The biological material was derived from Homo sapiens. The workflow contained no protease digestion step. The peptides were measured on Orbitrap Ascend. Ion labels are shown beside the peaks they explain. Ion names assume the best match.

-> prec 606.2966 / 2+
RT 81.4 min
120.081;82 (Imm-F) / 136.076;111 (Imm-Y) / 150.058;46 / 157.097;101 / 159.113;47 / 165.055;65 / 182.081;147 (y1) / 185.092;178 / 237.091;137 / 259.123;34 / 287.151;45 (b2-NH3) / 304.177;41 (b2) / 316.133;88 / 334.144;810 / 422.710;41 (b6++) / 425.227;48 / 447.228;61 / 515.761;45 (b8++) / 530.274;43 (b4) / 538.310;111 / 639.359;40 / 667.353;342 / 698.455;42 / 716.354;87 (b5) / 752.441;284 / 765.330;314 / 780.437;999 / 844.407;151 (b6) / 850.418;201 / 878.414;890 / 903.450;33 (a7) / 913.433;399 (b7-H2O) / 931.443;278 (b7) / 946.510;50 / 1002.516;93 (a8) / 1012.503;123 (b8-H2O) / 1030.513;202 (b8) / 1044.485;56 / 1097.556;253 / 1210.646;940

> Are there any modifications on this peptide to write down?
None to report.

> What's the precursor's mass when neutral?
Applying (m/z − 1.00728) × 2 yields 1210.579 Da.

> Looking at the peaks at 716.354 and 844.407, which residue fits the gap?
Observed 128.053, residue mass 128.059, matched to glutamine (Q).

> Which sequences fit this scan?
- FRPEWQSVY: 99%

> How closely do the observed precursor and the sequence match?
m/z calculated: 606.2958. Resulting error: +1.3 ppm.

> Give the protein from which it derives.
NEDD4-binding protein 2-like 2 (N4BP2L2, Q92802), residues 264 to 272.